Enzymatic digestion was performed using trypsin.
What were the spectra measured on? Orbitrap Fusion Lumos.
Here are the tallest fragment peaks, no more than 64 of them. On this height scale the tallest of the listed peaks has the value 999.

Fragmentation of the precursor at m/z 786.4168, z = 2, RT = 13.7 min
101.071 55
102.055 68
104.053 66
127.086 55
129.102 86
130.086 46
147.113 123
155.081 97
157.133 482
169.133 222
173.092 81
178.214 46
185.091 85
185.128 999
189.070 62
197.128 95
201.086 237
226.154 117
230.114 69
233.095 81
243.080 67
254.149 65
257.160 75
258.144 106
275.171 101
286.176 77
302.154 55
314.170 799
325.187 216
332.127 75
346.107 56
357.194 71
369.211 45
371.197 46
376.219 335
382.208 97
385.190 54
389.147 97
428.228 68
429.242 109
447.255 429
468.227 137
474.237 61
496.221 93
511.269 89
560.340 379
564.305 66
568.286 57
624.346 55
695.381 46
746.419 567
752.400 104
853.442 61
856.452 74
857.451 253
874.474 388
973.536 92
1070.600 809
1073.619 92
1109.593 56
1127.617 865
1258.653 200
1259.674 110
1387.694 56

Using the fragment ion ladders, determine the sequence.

The precursor has m/z 786.4168 and charge 2+, which gives a neutral mass of 1570.819 Da.

The y ladder begins at 19.018 (water plus a proton) and is read from the C-terminus:
y1 147.113: +128.095 = K
y2 275.171: +128.058 = Q
y3 376.219: +101.048 = T
y4 447.255: +71.036 = A
y5 560.340: +113.085 = L/I
y6 746.419: +186.079 = W
y7 874.474: +128.055 = Q
y8 973.536: +99.062 = V
y9 1070.600: +97.064 = P
y10 1127.617: +57.017 = G
y11 1258.653: +131.036 = M
y12 1387.694: +129.041 = E
From the last y ion to the whole peptide (MH+): 184.13 = a gap, perhaps A + L/I

b ions in order from the N-terminus, measured from a proton (1.007):
b2 185.128: +184.121 = a gap, perhaps A + L/I
b3 314.170: +129.042 = E

Partial sequence: (184.121 Da)EMGPVQWLATQK. Mass does not tell L from I, so L stands for either.

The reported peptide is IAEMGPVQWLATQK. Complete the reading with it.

- IA: calculated 184.121, observed 184.121
Whole peptide: calculated 1570.818 Da, measured 1570.819.

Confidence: 0.99
Assigned peaks: imm. Q = 101.071; imm. E = 102.055; imm. M = 104.053; GP-CO internal = 127.086; y1-H2O = 129.102; y1-NH3 = 130.086; y1 = 147.113; GP internal = 155.081; a2 = 157.133; PV-CO internal = 169.133; AT internal = 173.092; b2 = 185.128; MG internal = 189.070; PV internal = 197.128; AE internal = 201.086; TQ internal = 230.114; GPV internal = 254.149; y2-H2O = 257.160; y2-NH3 = 258.144; y2 = 275.171; a3 = 286.176; b3 = 314.170; PVQ internal = 325.187; AEM internal = 332.127; y3 = 376.219; GPVQ internal = 382.208; MGPV internal = 385.190; AEMG internal = 389.147; QWL internal = 428.228; y4-H2O = 429.242; y4 = 447.255; PVQW internal = 511.269; y5 = 560.340; y10^2+ = 564.305; PVQWL internal = 624.346; PVQWLA internal = 695.381; y6 = 746.419; y7-NH3 = 857.451; y7 = 874.474; y8 = 973.536; y9 = 1070.600; y10-H2O = 1109.593; y10 = 1127.617; y11 = 1258.653; y12 = 1387.694